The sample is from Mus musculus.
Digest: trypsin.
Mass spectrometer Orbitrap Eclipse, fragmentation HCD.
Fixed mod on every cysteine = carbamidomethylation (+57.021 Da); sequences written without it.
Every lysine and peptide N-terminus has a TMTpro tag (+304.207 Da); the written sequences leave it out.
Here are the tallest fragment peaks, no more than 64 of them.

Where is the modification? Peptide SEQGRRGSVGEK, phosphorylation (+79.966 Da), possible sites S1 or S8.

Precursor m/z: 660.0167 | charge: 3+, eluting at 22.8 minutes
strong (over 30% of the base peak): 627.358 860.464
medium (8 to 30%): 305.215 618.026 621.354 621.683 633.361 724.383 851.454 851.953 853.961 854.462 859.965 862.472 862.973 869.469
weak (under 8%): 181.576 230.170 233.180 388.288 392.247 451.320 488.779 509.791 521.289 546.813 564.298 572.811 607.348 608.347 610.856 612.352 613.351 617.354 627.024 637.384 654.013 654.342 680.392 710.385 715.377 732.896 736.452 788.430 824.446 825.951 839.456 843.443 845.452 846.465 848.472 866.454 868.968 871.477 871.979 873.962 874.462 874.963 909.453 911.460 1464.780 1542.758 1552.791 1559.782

Result: site S8, SEQGRRGS(ph)VGEK. There is a fit between b1 at 392.247, b2 at 521.289 and b5 at 862.472 and S8, and none between b1 at 392.247, b2 at 521.289 and b5 at 862.472 and S1.

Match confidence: firm
Peak annotations: 305.215 [intact tag] | 392.247 [b1] | 451.320 [y1] | 509.791 [b6(2+)] | 521.289 [b2] | 572.811 [b8-H3PO4(2+)] | 621.354 [a3] | 627.358 [p-H3PO4(3+)] | 637.384 [y3] | 654.013 [p-H2O(3+)] | 654.342 [p-NH3(3+)] | 680.392 [y10-H3PO4(2+)] | 715.377 [b11-H3PO4(2+)] | 736.452 [y4] | 862.472 [b5]